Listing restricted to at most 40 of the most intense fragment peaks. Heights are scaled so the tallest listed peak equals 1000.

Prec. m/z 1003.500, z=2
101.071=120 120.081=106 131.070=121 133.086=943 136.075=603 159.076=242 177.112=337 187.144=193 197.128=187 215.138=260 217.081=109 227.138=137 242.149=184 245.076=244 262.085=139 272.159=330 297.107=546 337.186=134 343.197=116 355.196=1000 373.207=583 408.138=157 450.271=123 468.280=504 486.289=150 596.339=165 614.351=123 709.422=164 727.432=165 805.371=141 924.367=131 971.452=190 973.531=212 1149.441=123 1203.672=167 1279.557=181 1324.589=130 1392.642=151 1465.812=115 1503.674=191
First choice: SALTIQLIQNHFVDEYD
How sure: 0.99
Formula: C90H136N22O30; Calculated monoisotopic mass: 2004.9793 Da; Bond coverage: 9 of 16; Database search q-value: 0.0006; Observed mass: 2004.985 Da; Termini: one end was not made by the enzyme
Explained peaks: y2 297.107, y7 924.367, y10 1279.557, y11 1392.642, b2 159.076, b3 272.159, b4 373.207, b5 486.289, b6 614.351, b7 727.432, b13 1465.812, y3-H2O 408.138, y9-NH3 1149.441, y12-NH3 1503.674, b4-H2O 355.196, b5-H2O 468.280, b6-H2O 596.339, b7-H2O 709.422, LT-CO internal 187.144, LT-H2O internal 197.128, LT internal 215.138, DE-CO internal 217.081, IQ internal 242.149, DE internal 245.076, TIQ internal 343.197, imm(Q) 101.071, imm(F) 120.081, imm(Y) 136.075

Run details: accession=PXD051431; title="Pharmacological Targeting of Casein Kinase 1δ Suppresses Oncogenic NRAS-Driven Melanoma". Source species: Homo sapiens. Conditions of this sample: material: cells; treatment: bait: FLAG-S-USP46; extract: tandem affinity purification (anti-FLAG then S-protein). Digestion protease: trypsin. Run on Q Exactive, fragmented with HCD.